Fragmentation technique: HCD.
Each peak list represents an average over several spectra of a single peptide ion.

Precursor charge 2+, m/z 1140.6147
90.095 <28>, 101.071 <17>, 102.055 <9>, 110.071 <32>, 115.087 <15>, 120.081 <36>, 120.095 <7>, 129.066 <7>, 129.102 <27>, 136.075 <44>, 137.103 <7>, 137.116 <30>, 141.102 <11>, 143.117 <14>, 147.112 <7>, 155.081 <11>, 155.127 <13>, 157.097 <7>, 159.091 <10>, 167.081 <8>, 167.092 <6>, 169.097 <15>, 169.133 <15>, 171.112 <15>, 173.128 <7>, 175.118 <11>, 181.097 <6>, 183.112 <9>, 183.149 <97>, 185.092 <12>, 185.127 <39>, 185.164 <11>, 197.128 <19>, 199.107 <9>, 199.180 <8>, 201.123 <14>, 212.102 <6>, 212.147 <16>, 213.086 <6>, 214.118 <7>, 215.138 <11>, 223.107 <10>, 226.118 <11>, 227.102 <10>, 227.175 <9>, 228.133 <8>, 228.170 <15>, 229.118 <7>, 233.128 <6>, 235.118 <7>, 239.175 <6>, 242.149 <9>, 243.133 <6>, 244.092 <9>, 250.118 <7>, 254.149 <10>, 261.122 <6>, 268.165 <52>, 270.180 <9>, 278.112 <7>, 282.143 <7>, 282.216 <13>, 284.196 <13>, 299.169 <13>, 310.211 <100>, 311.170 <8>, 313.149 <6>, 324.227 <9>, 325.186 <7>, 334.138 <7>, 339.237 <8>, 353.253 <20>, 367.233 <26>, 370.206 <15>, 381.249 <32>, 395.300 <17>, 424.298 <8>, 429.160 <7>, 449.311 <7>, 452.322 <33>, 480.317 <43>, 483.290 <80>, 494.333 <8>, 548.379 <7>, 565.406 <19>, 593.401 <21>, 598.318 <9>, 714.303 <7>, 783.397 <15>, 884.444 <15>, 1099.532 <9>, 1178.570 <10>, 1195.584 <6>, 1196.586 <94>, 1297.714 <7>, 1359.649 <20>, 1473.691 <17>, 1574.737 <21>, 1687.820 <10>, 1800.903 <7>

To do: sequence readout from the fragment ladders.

With m/z 1140.6147 and charge 2+, the precursor has a neutral mass of 2279.215 Da.

From a start of water plus a proton (19.018), the y ions read from the C-terminal end:
y1 185.127: +166.109 = R(+10.01)
y2 299.169: +114.042 = N
y3 370.206: +71.037 = A
y4 483.290: +113.084 = L/I
y5 598.318: +115.028 = D
y7 783.397: +185.079 = a gap, perhaps A + N, or G + Q
y8 884.444: +101.047 = T
y10 1099.532: +215.088 = a gap, perhaps N + T, or Q + S
y11 1196.586: +97.054 = P
y12 1359.649: +163.063 = Y
y13 1473.691: +114.042 = N
y14 1574.737: +101.046 = T
y15 1687.820: +113.083 = L/I
y16 1800.903: +113.083 = L/I
From the last y ion to the intact peptide (MH+): 479.32 = unidentified residues

Here is the b series, read from the N-terminus and starting from a proton (1.007):
b2 171.112: +170.105 = a gap, perhaps A + V, or G + L/I
b3 268.165: +97.053 = P
b4 381.249: +113.084 = L/I
b5 480.317: +99.068 = V
b6 593.401: +113.084 = L/I

What the steps support is [170.105]PLVLLTNYP[215.088]T[185.079]DLANR(+10); they leave the rest open. Each L may be isoleucine.

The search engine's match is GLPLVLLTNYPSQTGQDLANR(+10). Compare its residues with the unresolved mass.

The gap of 170.105 is GL, calculated 170.106.
The gap of 215.088 is SQ, calculated 215.091.
The gap of 185.079 is GQ, calculated 185.080.
The peptide's calculated mass is 2279.215 Da.

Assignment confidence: 99%
Annotated peaks: 101.071 is Q immonium; 136.075 is Y immonium; 143.117 is a2; 171.112 is b2; 185.127 is y1; 268.165 is b3; 282.143 is y2-17; 299.169 is y2; 310.211 is int. PLV; 313.149 is int. PSQ; 324.227 is int. LPL; 353.253 is a4; 370.206 is y3; 381.249 is b4; 452.322 is a5; 480.317 is b5; 483.290 is y4; 565.406 is a6; 593.401 is b6; 598.318 is y5; 783.397 is y7; 884.444 is y8; 1099.532 is y10; 1178.570 is y11-18; 1196.586 is y11; 1359.649 is y12; 1473.691 is y13; 1574.737 is y14; 1687.820 is y15; 1800.903 is y16